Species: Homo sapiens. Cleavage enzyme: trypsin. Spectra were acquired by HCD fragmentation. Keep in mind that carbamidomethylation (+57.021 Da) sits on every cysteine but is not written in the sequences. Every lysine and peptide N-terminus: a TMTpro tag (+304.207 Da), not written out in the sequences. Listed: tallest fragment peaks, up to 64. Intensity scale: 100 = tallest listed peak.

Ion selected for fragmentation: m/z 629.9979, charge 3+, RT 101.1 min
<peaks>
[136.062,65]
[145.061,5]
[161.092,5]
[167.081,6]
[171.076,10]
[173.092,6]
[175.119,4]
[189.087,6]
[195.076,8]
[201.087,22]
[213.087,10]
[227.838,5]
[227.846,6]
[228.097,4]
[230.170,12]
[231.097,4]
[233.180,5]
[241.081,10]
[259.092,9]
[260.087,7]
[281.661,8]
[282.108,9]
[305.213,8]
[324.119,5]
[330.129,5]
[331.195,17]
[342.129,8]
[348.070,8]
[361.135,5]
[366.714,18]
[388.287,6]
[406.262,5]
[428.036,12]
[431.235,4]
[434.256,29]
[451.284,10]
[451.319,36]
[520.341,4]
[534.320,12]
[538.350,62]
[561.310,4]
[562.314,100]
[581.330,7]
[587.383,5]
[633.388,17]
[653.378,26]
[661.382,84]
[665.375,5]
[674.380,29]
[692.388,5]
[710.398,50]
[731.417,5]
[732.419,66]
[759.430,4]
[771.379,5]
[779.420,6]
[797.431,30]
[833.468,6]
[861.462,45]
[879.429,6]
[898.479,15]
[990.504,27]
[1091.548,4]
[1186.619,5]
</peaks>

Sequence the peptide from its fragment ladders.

Given a precursor m/z of 629.9979 and a charge of 3+, the neutral mass equals 1886.972 Da.

y series from the C-terminal end, starting value H2O + H+ (19.018):
y1 451.319: +432.301 = K(+304.21)
y2 538.350: +87.031 = S
y3 653.378: +115.028 = D
y4 710.398: +57.020 = G
y5 797.431: +87.033 = S
y6 898.479: +101.048 = T
From the last y ion up to MH+: 989.50 = a gap that this step does not resolve

The b-ion series, read from the N-terminus, with a start of 1.007 (one proton):
b1 434.256: +433.249 = E with the terminal +304.21
b2 562.314: +128.058 = Q
b3 661.382: +99.068 = V
b4 732.419: +71.037 = A
b5 861.462: +129.043 = E
b6 990.504: +129.042 = E
b7 1091.548: +101.044 = T

The match is the peptide EQVAEETSGDSK. Its calculated mass is 1886.972 Da.

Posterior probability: 99%
Peaks accounted for: y1 = 451.32; y2 = 538.35; y3 = 653.38; y4 = 710.40; y5 = 797.43; y6 = 898.48; b1 = 434.26; b2 = 562.31; b3 = 661.38; b4 = 732.42; b5 = 861.46; b6 = 990.50; b7 = 1091.55; y2-18 = 520.34; y4-18 = 692.39; y5-18 = 779.42; a1 = 406.26; a2 = 534.32; a3 = 633.39; a5 = 833.47; int SG = 145.06; int TS-28 = 161.09; int TS-18 = 171.08; int AE-28 = 173.09; int TS = 189.09; int AE = 201.09; int ET-18 = 213.09; int ET = 231.10; int EE-18 = 241.08; int EE = 259.09; int SGD = 260.09; int AEE = 330.13; int TSGD = 361.14; intact tag = 305.21